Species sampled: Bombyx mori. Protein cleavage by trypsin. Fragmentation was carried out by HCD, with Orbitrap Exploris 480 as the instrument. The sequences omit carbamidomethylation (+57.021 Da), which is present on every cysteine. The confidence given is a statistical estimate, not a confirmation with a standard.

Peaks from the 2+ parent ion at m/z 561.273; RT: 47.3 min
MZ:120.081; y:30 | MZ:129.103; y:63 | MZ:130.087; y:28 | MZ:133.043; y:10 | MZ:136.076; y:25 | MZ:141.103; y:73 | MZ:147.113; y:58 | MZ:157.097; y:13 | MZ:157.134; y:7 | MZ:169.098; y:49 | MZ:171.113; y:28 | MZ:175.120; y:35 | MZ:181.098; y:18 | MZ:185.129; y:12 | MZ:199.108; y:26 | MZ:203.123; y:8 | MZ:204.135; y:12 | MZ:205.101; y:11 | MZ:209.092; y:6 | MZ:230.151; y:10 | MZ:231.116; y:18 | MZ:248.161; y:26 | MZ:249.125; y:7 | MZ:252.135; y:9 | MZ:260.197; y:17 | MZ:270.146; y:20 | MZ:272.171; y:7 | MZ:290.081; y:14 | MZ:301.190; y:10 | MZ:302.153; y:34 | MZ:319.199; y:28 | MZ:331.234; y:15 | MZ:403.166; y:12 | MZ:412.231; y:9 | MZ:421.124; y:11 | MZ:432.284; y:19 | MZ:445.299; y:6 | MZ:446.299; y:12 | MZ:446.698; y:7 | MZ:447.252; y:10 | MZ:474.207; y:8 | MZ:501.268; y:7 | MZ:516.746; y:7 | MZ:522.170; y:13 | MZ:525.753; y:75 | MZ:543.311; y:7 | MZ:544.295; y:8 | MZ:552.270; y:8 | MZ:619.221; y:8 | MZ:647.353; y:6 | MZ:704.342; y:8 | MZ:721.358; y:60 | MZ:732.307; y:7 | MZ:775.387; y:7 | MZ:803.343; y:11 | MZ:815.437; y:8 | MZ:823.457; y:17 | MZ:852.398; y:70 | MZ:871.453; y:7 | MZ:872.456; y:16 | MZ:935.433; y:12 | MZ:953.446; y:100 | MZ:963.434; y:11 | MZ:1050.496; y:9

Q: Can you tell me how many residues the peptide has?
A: 10 residues in total.

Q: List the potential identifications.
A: APTMCEIATK, probability 99%

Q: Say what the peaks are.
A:
  953.446 y8
  525.753 y9^2
  141.103 a2
  852.398 y7
  129.103 y1-18
  721.358 y6
  147.113 y1
  169.098 b2
  319.199 y3
  171.113 internal PT-28
  130.087 y1-17
  199.108 internal PT
  248.161 y2
  270.146 b3
  432.284 y4
  181.098 internal PT-18
  290.081 internal CE
  522.170 internal TMCE
  403.166 internal CEI
  185.129 internal IA
  935.433 y8-18
  803.343 b7
  421.124 internal MCE
  230.151 y2-18
  301.190 y3-18
  133.043 imm C(cam)
  252.135 b3-18
  1050.496 y9
  619.221 internal PTMCE
  544.295 y5-17
  552.270 parent-18^2
  474.207 internal CEIA
  543.311 y5-18
  516.746 y9-18^2
  732.307 internal PTMCEI
  157.134 internal IA-28